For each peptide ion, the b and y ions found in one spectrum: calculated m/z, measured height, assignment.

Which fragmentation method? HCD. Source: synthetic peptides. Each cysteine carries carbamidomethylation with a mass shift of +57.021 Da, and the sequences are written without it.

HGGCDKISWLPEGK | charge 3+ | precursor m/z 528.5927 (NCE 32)
147.113	9	y1
167.092	2	y3^2+
195.088	13	b2
204.134	39	y2
215.618	1	y4^2+
252.109	3	b3
328.134	5	b6^2+
333.177	5	y3
384.677	23	b7^2+
412.140	9	b4
428.193	7	b8^2+
430.230	100	y4
521.232	5	b9^2+
527.167	40	b5
543.314	21	y5
577.774	5	b10^2+
626.301	1	b11^2+
655.262	30	b6
666.834	1	y11^2+
690.822	2	b12^2+
695.345	2	y12^2+
723.856	7	y13^2+
729.393	9	y6
768.346	3	b7
816.425	36	y7
855.378	2	b8
929.509	6	y8
1041.457	1	b9
1154.541	3	b10

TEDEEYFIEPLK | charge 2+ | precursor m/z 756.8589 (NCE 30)
147.113	57	y1
231.098	65	b2
260.197	15	y2
346.124	36	b3
357.250	100	y3
475.167	14	b4
486.292	34	y4
599.376	24	y5
746.445	43	y6
909.508	52	y7
1038.551	38	y8
1282.620	56	y10

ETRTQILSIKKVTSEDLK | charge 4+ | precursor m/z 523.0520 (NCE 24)
147.113	12	y1
260.197	67	y2
308.656	6	b5^2+
365.198	6	b6^2+
416.578	2	y11^3+
421.740	4	b7^2+
454.273	8	y12^3+
465.256	2	b8^2+
491.968	3	y13^3+
524.306	10	y9^2+
568.336	3	y15^3+
572.328	2	b15^3+
580.848	5	y10^2+
591.298	3	y5
610.670	100	b16^3+
616.305	12	b5
620.370	4	y16^3+
624.364	52	y11^2+
648.365	3	b17^3+
649.893	2	b11^2+
654.053	2	y17^3+
680.906	27	y12^2+
692.346	3	y6
729.389	14	b6
737.448	4	y13^2+
791.415	2	y7

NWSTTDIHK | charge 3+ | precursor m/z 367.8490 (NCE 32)
142.589	5	y2^2+
147.113	89	y1
199.132	30	y3^2+
256.645	6	y4^2+
284.172	100	y2
301.130	12	b2
307.169	10	y5^2+
357.693	11	y6^2+
397.256	38	y3
401.209	10	y7^2+
512.283	49	y4
613.330	52	y5
714.378	17	y6
801.410	5	y7

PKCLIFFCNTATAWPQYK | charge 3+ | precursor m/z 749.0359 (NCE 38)
147.113	10	y1
226.155	17	b2
310.176	33	y2
361.187	2	y5^2+
386.186	12	b3
438.235	7	y3
499.270	10	b4
535.287	100	y4
612.354	11	b5
721.367	16	y5
759.422	9	b6
792.404	8	y6
893.452	9	y7
906.491	4	b7
964.489	7	y8
1065.536	2	y9
1066.521	3	b8
1180.564	1	b9

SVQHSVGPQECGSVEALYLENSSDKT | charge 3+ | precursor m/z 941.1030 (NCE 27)
450.219	6	y4
525.254	7	b10^2+
537.251	10	y5
605.269	7	b11^2+
638.326	27	b6
651.294	37	y6
677.296	24	b13^2+
695.347	25	b7
726.830	5	b14^2+
780.337	45	y7
791.352	40	b15^2+
826.870	61	b16^2+
883.412	26	b17^2+
893.421	64	y8
920.458	23	b9
964.944	16	b18^2+
1049.501	17	b10
1056.484	100	y9
1169.568	43	y10
1240.606	33	y11
1266.553	6	b12
1369.648	36	y12

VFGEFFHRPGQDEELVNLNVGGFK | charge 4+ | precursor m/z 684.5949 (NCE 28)
147.113	4	y1
247.144	5	b2
254.150	1	y5^2+
294.181	2	y2
311.171	2	y6^2+
351.203	4	y3
367.713	2	y7^2+
408.224	26	y4
424.735	4	y8^2+
433.208	2	b4
474.269	3	y9^2+
507.293	17	y5
516.241	2	b13^3+
530.811	1	y10^2+
559.255	7	b14^3+
580.277	1	b5
596.950	1	b15^3+
621.336	46	y6
629.972	1	b16^3+
651.823	1	b11^2+
670.345	2	y18^3+
705.681	2	b18^3+
709.336	7	b12^2+
727.345	1	b6
734.420	24	y7
773.857	7	b13^2+
776.718	1	b20^3+
830.412	4	y22^3+
838.379	99	b14^2+
848.462	61	y8
864.404	3	b7
879.435	4	y23^3+
894.921	100	b15^2+
944.455	25	b16^2+
947.531	7	y9
1001.476	25	b17^2+
1020.505	5	b8
1058.018	2	b18^2+
1115.040	4	b19^2+

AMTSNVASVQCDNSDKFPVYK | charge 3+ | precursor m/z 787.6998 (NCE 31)
147.113	32	y1
203.085	59	b2
304.133	24	b3
310.176	78	y2
409.245	5	y3
506.297	100	y4
549.285	5	y9^2+
604.276	13	b6
653.366	28	y5
675.313	4	b7
686.814	16	y11^2+
750.843	23	y12^2+
781.461	18	y6
800.377	16	y13^2+
843.893	41	y14^2+
879.412	85	y15^2+
896.488	8	y7
928.946	21	y16^2+
983.520	12	y8
985.967	15	y17^2+
1029.484	13	y18^2+
1080.007	14	y19^2+
1097.563	18	y9
1212.589	15	y10
1372.620	26	y11
1500.679	15	y12
1599.747	5	y13

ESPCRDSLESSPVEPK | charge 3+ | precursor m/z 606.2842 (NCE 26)
147.113	2	y1
217.082	15	b2
244.166	40	y2
285.168	25	y5^2+
328.684	5	y6^2+
373.208	5	y3
416.666	2	b7^2+
472.277	3	y4
473.208	9	b8^2+
537.730	4	b9^2+
569.329	59	y5
656.361	20	y6
672.344	2	y12^2+
743.393	71	y7
752.359	6	y13^2+
800.885	100	y14^2+
844.401	2	y15^2+
872.436	44	y8
945.409	7	b8
985.520	2	y9

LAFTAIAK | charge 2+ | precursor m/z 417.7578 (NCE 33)
147.113	39	y1
185.128	65	b2
218.150	44	y2
331.234	23	y3
402.271	22	y4
433.245	13	b4
503.319	41	y5
650.387	100	y6
721.424	60	y7

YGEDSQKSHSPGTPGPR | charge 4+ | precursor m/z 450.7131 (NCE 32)
175.119	15	y1
213.627	47	y4^2+
221.092	11	b2
272.172	11	y2
329.193	31	y3
341.188	12	y7^2+
350.135	4	b3
426.246	100	y4
445.897	6	y13^3+
546.261	14	y16^3+
560.239	4	b10^2+
584.315	12	y6
637.276	3	b12^2+
668.342	4	y13^2+
681.368	29	y7
725.855	7	y14^2+